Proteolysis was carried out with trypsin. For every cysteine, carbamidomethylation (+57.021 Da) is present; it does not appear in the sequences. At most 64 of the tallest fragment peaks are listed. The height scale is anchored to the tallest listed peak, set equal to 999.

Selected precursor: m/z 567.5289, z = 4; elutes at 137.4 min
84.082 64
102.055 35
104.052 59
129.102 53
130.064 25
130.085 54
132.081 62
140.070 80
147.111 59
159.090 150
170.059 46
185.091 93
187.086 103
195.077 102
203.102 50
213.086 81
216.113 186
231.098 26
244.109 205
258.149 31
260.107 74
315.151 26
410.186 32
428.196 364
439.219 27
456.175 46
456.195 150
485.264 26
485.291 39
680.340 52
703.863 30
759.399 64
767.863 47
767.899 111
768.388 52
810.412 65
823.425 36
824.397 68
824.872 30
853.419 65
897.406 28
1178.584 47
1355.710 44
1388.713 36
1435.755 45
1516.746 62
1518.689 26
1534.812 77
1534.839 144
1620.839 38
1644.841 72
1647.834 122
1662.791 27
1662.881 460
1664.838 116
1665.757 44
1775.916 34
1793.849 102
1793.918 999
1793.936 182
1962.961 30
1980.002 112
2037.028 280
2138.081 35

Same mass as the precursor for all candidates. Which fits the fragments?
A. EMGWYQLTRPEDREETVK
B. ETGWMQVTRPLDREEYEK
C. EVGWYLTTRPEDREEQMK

Answer: B
Matches (b and y ions) = 4 for A, 13 for B and 3 for C.

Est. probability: 99%
Ions assigned:
y1	147.11
y3	439.22
y6	853.42
y9	1178.58
y11	1435.76
y12	1534.81
y12^2	767.90
y13	1662.88
y14	1793.92
y15	1980.00
y16	2037.03
y17	2138.08
b2	231.10
y1-H2O	129.10
y1-NH3	130.09
y2-H2O	258.15
y12-NH3^2	759.40
y13-H2O	1644.84
y13-NH3^2	823.43
y14-H2O	1775.92
y15-NH3	1962.96
b2-H2O	213.09
b4-H2O	456.20
a1	102.06
a2	203.10
internal-GW-CO	216.11
internal-GW	244.11
internal-MQ	260.11
internal-QVTR	485.29
imm. K-NH3	84.08
imm. M	104.05
imm. W	159.09
y12^2 iso1	768.39